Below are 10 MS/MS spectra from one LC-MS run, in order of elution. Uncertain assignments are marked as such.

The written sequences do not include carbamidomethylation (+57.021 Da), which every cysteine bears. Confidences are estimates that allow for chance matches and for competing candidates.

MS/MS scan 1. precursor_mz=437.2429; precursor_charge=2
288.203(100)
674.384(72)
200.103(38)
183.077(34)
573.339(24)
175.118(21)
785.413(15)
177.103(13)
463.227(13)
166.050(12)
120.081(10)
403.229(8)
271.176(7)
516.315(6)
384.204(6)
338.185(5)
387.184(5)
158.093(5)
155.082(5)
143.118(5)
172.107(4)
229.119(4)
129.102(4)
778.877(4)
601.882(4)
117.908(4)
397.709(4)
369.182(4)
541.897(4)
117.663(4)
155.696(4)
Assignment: AQTGLDIR
Confidence in the match: confident, 99%
Molecular formula: C36H64N12O13; Monoisotopic mass: 872.4716 Da; Cleavages seen: 6 of 7
Peaks accounted for:
288.203(100) "y_2"
674.384(72) "y_6"
200.103(38) "b_2"
183.077(34) "b_2-NH3"
573.339(24) "y_5"
175.118(21) "y_1"
785.413(15) "y_7-NH3"
177.103(13) "none"
463.227(13) "none"
166.050(12) "none"
120.081(10) "none"
403.229(8) "y_3"
271.176(7) "y_2-NH3"
516.315(6) "y_4"
384.204(6) "none"
338.185(5) "none"
387.184(5) "int TGLD"
158.093(5) "y_1-NH3"
155.082(5) "none"
143.118(5) "none"
172.107(4) "a_2"
229.119(4) "int LD"
129.102(4) "none"
778.877(4) "none"
601.882(4) "none"
117.908(4) "none"
397.709(4) "none"
369.182(4) "none"
541.897(4) "none"
117.663(4) "none"
155.696(4) "none"

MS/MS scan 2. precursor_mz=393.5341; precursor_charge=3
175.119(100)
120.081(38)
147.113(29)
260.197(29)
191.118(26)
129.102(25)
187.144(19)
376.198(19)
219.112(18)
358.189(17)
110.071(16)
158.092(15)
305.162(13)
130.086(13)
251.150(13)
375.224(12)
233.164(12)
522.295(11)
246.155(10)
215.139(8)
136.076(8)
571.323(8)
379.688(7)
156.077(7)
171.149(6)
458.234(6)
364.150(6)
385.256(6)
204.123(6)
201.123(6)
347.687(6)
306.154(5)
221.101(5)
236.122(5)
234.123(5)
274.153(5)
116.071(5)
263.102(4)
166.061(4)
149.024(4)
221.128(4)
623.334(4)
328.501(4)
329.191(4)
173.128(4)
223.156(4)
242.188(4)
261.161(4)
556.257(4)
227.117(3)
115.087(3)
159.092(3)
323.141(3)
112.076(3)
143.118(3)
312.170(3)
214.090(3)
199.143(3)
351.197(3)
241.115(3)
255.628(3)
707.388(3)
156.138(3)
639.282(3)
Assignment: LHM(ox)TGTFDLK
Confidence in the match: confident, 99%
Molecular formula: C52H83N13O16S; Monoisotopic mass: 1177.5801 Da; Cleavages seen: 6 of 9
Peaks accounted for:
175.119(100) "none"
120.081(38) "immonium F"
147.113(29) "y_1"
260.197(29) "y_2"
191.118(26) "none"
129.102(25) "y_1-H2O"
187.144(19) "none"
376.198(19) "none"
219.112(18) "none"
358.189(17) "none"
110.071(16) "immonium H"
158.092(15) "none"
305.162(13) "none"
130.086(13) "y_1-NH3"
251.150(13) "b_2"
375.224(12) "y_3"
233.164(12) "none"
522.295(11) "y_4"
246.155(10) "none"
215.139(8) "none"
136.076(8) "none"
571.323(8) "none"
379.688(7) "none"
156.077(7) "none"
171.149(6) "none"
458.234(6) "none"
364.150(6) "int TFD"
385.256(6) "none"
204.123(6) "none"
201.123(6) "none"
347.687(6) "none"
306.154(5) "none"
221.101(5) "none"
236.122(5) "none"
234.123(5) "none"
274.153(5) "none"
116.071(5) "none"
263.102(4) "none"
166.061(4) "none"
149.024(4) "none"
221.128(4) "none"
623.334(4) "y_5"
328.501(4) "none"
329.191(4) "none"
173.128(4) "none"
223.156(4) "a_2"
242.188(4) "y_2-H2O"
261.161(4) "none"
556.257(4) "b_5"
227.117(3) "none"
115.087(3) "none"
159.092(3) "none"
323.141(3) "none"
112.076(3) "none"
143.118(3) "none"
312.170(3) "y_5++"
214.090(3) "none"
199.143(3) "none"
351.197(3) "none"
241.115(3) "b_4-H2O++"
255.628(3) "none"
707.388(3) "none"
156.138(3) "none"
639.282(3) "b_6-H2O"

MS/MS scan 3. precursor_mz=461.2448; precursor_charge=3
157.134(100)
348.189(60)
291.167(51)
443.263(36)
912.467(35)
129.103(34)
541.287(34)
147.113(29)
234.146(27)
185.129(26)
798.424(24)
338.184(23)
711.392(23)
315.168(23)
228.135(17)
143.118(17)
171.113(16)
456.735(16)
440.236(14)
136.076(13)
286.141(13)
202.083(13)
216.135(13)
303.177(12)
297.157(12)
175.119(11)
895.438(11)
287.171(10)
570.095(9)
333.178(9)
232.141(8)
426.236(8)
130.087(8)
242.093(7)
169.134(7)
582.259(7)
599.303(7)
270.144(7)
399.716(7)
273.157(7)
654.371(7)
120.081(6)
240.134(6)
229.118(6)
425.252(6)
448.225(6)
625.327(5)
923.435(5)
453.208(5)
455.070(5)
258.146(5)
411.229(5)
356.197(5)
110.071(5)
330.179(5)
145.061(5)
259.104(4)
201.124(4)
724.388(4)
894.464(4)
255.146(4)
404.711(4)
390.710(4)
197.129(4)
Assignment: ALDGINSGITHAGR
Confidence in the match: confident, 99%
Molecular formula: C57H96N20O20; Monoisotopic mass: 1380.7110 Da; Cleavages seen: 10 of 13
Peaks accounted for:
157.134(100) "a_2"
348.189(60) "none"
291.167(51) "none"
443.263(36) "none"
912.467(35) "y_9"
129.103(34) "none"
541.287(34) "y_5"
147.113(29) "none"
234.146(27) "none"
185.129(26) "b_2"
798.424(24) "y_8"
338.184(23) "none"
711.392(23) "y_7"
315.168(23) "int INS"
228.135(17) "none"
143.118(17) "none"
171.113(16) "none"
456.735(16) "y_9++"
440.236(14) "y_4"
136.076(13) "none"
286.141(13) "int LDG"
202.083(13) "none"
216.135(13) "none"
303.177(12) "y_3"
297.157(12) "int INS-H2O"
175.119(11) "y_1"
895.438(11) "y_9-NH3"
287.171(10) "none"
570.095(9) "none"
333.178(9) "none"
232.141(8) "y_2"
426.236(8) "none"
130.087(8) "none"
242.093(7) "none"
169.134(7) "none"
582.259(7) "none"
599.303(7) "y_12++"
270.144(7) "none"
399.716(7) "y_8++"
273.157(7) "none"
654.371(7) "y_6"
120.081(6) "none"
240.134(6) "int SGI-H2O"
229.118(6) "none"
425.252(6) "none"
448.225(6) "y_9-NH3++"
625.327(5) "none"
923.435(5) "none"
453.208(5) "none"
455.070(5) "none"
258.146(5) "int SGI"
411.229(5) "none"
356.197(5) "y_7++"
110.071(5) "immonium H"
330.179(5) "none"
145.061(5) "none"
259.104(4) "int NSG"
201.124(4) "none"
724.388(4) "none"
894.464(4) "y_9-H2O"
255.146(4) "none"
404.711(4) "none"
390.710(4) "y_8-H2O++"
197.129(4) "none"

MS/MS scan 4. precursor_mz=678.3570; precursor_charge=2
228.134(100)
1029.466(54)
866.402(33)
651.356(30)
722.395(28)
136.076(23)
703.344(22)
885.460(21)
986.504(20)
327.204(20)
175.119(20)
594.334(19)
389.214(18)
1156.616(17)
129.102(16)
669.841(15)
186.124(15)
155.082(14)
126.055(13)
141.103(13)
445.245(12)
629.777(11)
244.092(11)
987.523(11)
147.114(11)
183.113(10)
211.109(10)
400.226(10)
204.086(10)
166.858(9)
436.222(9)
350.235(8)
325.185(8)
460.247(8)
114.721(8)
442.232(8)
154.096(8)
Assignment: QAGLTYAGPPPAGR
Confidence in the match: confident, 99%
Molecular formula: C60H94N18O18; Monoisotopic mass: 1354.6993 Da; Cleavages seen: 8 of 13
Peaks accounted for:
228.134(100) "none"
1029.466(54) "none"
866.402(33) "none"
651.356(30) "y_7"
722.395(28) "y_8"
136.076(23) "immonium Y"
703.344(22) "none"
885.460(21) "y_9"
986.504(20) "y_10"
327.204(20) "none"
175.119(20) "y_1"
594.334(19) "y_6"
389.214(18) "none"
1156.616(17) "y_12"
129.102(16) "none"
669.841(15) "precursor-NH3++"
186.124(15) "none"
155.082(14) "none"
126.055(13) "none"
141.103(13) "none"
445.245(12) "none"
629.777(11) "none"
244.092(11) "none"
987.523(11) "none"
147.114(11) "none"
183.113(10) "none"
211.109(10) "none"
400.226(10) "y_4"
204.086(10) "none"
166.858(9) "none"
436.222(9) "none"
350.235(8) "none"
325.185(8) "none"
460.247(8) "none"
114.721(8) "none"
442.232(8) "none"
154.096(8) "none"

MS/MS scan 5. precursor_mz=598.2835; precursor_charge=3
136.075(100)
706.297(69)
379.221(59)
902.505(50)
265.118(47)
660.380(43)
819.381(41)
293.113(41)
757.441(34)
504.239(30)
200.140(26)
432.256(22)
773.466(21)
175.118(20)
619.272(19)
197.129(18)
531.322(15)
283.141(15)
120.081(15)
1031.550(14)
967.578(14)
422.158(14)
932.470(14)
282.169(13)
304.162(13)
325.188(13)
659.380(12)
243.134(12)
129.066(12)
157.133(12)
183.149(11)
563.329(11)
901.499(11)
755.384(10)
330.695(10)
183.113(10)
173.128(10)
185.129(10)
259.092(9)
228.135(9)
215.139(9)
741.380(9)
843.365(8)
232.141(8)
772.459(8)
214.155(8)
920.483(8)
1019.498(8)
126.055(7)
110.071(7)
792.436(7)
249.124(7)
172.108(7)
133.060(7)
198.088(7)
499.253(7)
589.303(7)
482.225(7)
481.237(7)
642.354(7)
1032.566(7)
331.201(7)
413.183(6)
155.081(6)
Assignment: QIEQM(ox)QSLISDAEER
Confidence in the match: confident, 99%
Molecular formula: C72H121N21O30S; Monoisotopic mass: 1791.8309 Da; Cleavages seen: 9 of 14
Peaks accounted for:
136.075(100) "none"
706.297(69) "y_6"
379.221(59) "none"
902.505(50) "none"
265.118(47) "none"
660.380(43) "none"
819.381(41) "y_7"
293.113(41) "none"
757.441(34) "none"
504.239(30) "y_4"
200.140(26) "none"
432.256(22) "none"
773.466(21) "none"
175.118(20) "y_1"
619.272(19) "y_5"
197.129(18) "none"
531.322(15) "none"
283.141(15) "none"
120.081(15) "none"
1031.550(14) "none"
967.578(14) "none"
422.158(14) "none"
932.470(14) "y_8"
282.169(13) "none"
304.162(13) "y_2"
325.188(13) "none"
659.380(12) "none"
243.134(12) "none"
129.066(12) "none"
157.133(12) "none"
183.149(11) "none"
563.329(11) "none"
901.499(11) "none"
755.384(10) "none"
330.695(10) "none"
183.113(10) "none"
173.128(10) "none"
185.129(10) "none"
259.092(9) "none"
228.135(9) "none"
215.139(9) "none"
741.380(9) "none"
843.365(8) "b_7-H2O"
232.141(8) "none"
772.459(8) "none"
214.155(8) "a_2"
920.483(8) "none"
1019.498(8) "y_9"
126.055(7) "none"
110.071(7) "none"
792.436(7) "none"
249.124(7) "none"
172.108(7) "none"
133.060(7) "none"
198.088(7) "none"
499.253(7) "b_4"
589.303(7) "none"
482.225(7) "b_4-NH3"
481.237(7) "b_4-H2O"
642.354(7) "none"
1032.566(7) "none"
331.201(7) "none"
413.183(6) "none"
155.081(6) "none"
Likely interfering peptide: YEELQVTVGR, 2+, precursor 597.31. Ions: 232.141 (y_2), 293.113 (b_2), 422.158 (b_3), 432.256 (y_4), 531.322 (y_5), 659.380 (y_6)

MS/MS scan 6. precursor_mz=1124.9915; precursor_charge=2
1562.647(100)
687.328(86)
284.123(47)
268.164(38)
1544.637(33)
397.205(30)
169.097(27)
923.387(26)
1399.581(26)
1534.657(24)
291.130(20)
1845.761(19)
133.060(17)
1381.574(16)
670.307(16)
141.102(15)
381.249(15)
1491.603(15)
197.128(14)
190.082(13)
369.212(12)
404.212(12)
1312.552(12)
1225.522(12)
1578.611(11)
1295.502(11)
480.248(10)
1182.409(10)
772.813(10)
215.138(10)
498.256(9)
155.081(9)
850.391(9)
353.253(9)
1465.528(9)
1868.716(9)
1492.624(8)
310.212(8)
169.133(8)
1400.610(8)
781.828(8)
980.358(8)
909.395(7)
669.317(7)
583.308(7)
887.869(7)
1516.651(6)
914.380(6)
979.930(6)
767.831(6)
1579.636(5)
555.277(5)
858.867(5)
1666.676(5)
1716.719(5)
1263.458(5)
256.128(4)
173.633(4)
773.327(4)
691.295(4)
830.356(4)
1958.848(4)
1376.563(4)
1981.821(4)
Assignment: unassigned

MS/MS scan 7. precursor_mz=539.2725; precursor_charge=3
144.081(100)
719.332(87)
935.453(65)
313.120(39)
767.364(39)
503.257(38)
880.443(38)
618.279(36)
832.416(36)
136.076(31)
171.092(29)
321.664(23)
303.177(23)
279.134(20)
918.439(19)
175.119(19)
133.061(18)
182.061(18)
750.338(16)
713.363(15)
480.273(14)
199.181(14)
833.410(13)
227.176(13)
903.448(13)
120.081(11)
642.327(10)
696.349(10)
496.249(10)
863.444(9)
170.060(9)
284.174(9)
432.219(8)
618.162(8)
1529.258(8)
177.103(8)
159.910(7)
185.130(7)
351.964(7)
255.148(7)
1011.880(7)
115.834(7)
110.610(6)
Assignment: QNASLQAAITDAEQR
Confidence in the match: confident, 99%
Molecular formula: C65H110N22O26; Monoisotopic mass: 1614.7962 Da; Cleavages seen: 9 of 14
Peaks accounted for:
144.081(100) "none"
719.332(87) "y_6"
935.453(65) "none"
313.120(39) "none"
767.364(39) "b_8-NH3"
503.257(38) "y_4"
880.443(38) "b_9-NH3"
618.279(36) "y_5"
832.416(36) "y_7"
136.076(31) "none"
171.092(29) "none"
321.664(23) "none"
303.177(23) "y_2"
279.134(20) "none"
918.439(19) "none"
175.119(19) "y_1"
133.061(18) "none"
182.061(18) "none"
750.338(16) "none"
713.363(15) "b_7"
480.273(14) "none"
199.181(14) "none"
833.410(13) "none"
227.176(13) "none"
903.448(13) "y_8"
120.081(11) "none"
642.327(10) "b_6"
696.349(10) "none"
496.249(10) "b_5-H2O"
863.444(9) "none"
170.060(9) "none"
284.174(9) "none"
432.219(8) "y_3"
618.162(8) "none"
1529.258(8) "none"
177.103(8) "none"
159.910(7) "none"
185.130(7) "int AI"
351.964(7) "none"
255.148(7) "none"
1011.880(7) "none"
115.834(7) "none"
110.610(6) "none"

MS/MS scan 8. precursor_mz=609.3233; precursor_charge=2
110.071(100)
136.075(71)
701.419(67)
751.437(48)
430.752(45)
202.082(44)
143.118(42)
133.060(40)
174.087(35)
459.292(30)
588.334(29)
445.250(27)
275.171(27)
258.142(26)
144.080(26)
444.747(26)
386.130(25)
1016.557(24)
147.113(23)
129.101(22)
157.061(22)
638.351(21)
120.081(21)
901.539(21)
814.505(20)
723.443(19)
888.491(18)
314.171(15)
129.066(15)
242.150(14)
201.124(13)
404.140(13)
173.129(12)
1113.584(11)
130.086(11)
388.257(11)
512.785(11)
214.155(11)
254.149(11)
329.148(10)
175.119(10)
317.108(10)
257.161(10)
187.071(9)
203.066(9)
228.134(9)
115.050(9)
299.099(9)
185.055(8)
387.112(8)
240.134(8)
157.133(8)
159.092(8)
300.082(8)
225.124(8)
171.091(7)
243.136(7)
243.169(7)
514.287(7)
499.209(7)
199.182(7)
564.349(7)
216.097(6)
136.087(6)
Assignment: NSDSILEAIQK
Confidence in the match: confident, 99%
Molecular formula: C51H88N14O20; Monoisotopic mass: 1216.6299 Da; Cleavages seen: 9 of 10
Peaks accounted for:
110.071(100) "none"
136.075(71) "none"
701.419(67) "y_6"
751.437(48) "none"
430.752(45) "none"
202.082(44) "b_2"
143.118(42) "none"
133.060(40) "none"
174.087(35) "a_2"
459.292(30) "y_4"
588.334(29) "y_5"
445.250(27) "none"
275.171(27) "y_2"
258.142(26) "y_2-NH3"
144.080(26) "none"
444.747(26) "none"
386.130(25) "b_4-H2O"
1016.557(24) "y_9"
147.113(23) "y_1"
129.101(22) "y_1-H2O"
157.061(22) "none"
638.351(21) "none"
120.081(21) "none"
901.539(21) "y_8"
814.505(20) "y_7"
723.443(19) "none"
888.491(18) "none"
314.171(15) "int LEA"
129.066(15) "none"
242.150(14) "none"
201.124(13) "none"
404.140(13) "b_4"
173.129(12) "none"
1113.584(11) "none"
130.086(11) "y_1-NH3"
388.257(11) "y_3"
512.785(11) "none"
214.155(11) "none"
254.149(11) "none"
329.148(10) "none"
175.119(10) "none"
317.108(10) "b_3"
257.161(10) "y_2-H2O"
187.071(9) "none"
203.066(9) "none"
228.134(9) "none"
115.050(9) "none"
299.099(9) "b_3-H2O"
185.055(8) "b_2-NH3"
387.112(8) "b_4-NH3"
240.134(8) "none"
157.133(8) "none"
159.092(8) "none"
300.082(8) "b_3-NH3"
225.124(8) "none"
171.091(7) "none"
243.136(7) "none"
243.169(7) "none"
514.287(7) "none"
499.209(7) "b_5-H2O"
199.182(7) "none"
564.349(7) "none"
216.097(6) "none"
136.087(6) "none"

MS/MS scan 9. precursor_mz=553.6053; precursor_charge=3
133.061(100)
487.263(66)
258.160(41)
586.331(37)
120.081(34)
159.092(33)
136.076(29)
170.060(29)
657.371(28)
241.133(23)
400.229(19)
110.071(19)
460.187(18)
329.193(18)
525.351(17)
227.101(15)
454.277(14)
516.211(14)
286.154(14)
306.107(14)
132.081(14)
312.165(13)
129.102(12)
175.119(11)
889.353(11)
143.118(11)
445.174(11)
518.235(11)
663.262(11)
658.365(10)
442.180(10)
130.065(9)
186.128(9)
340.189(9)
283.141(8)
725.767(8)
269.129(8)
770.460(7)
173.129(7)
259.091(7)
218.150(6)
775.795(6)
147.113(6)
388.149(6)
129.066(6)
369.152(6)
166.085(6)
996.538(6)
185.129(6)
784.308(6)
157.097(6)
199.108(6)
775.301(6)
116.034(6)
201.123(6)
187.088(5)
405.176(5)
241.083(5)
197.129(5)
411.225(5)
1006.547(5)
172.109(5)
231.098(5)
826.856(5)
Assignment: EEFGAEPELAVSAPGR
Confidence in the match: confident, 99%
Molecular formula: C72H111N19O26; Monoisotopic mass: 1657.7948 Da; Cleavages seen: 9 of 15
Peaks accounted for:
133.061(100) "none"
487.263(66) "y_5"
258.160(41) "none"
586.331(37) "y_6"
120.081(34) "immonium F"
159.092(33) "none"
136.076(29) "none"
170.060(29) "none"
657.371(28) "y_7"
241.133(23) "none"
400.229(19) "y_4"
110.071(19) "none"
460.187(18) "none"
329.193(18) "y_3"
525.351(17) "none"
227.101(15) "none"
454.277(14) "none"
516.211(14) "b_5-H2O"
286.154(14) "none"
306.107(14) "none"
132.081(14) "none"
312.165(13) "y_3-NH3"
129.102(12) "none"
175.119(11) "y_1"
889.353(11) "b_8"
143.118(11) "none"
445.174(11) "b_4-H2O"
518.235(11) "none"
663.262(11) "b_6"
658.365(10) "none"
442.180(10) "none"
130.065(9) "none"
186.128(9) "none"
340.189(9) "int PEL"
283.141(8) "none"
725.767(8) "none"
269.129(8) "none"
770.460(7) "y_8"
173.129(7) "none"
259.091(7) "b_2"
218.150(6) "none"
775.795(6) "none"
147.113(6) "none"
388.149(6) "b_3-H2O"
129.066(6) "none"
369.152(6) "none"
166.085(6) "none"
996.538(6) "y_10"
185.129(6) "none"
784.308(6) "none"
157.097(6) "none"
199.108(6) "none"
775.301(6) "none"
116.034(6) "none"
201.123(6) "none"
187.088(5) "none"
405.176(5) "int EFGA"
241.083(5) "b_2-H2O"
197.129(5) "none"
411.225(5) "int PELA"
1006.547(5) "none"
172.109(5) "none"
231.098(5) "a_2"
826.856(5) "none"

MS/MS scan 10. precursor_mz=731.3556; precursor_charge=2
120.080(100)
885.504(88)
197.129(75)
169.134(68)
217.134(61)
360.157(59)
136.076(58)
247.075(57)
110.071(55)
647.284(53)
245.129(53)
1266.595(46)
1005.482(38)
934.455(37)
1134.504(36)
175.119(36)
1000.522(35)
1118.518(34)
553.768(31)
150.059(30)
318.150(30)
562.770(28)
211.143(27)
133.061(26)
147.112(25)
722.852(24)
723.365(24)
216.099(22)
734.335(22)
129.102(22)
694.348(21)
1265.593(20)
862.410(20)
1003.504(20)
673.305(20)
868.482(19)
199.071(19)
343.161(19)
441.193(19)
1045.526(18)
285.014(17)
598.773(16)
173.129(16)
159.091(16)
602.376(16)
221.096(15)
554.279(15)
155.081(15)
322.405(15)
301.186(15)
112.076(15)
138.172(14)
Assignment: not identified

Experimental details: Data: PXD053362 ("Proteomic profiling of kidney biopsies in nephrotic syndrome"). Sample source (organism): Homo sapiens. Sample details: material: laser-microdissected kidney biopsy tissue (FFPE); clinical group: idiopathic nephrotic syndrome. Cleaved with trypsin. Instrument and fragmentation method: Orbitrap Exploris 480, HCD.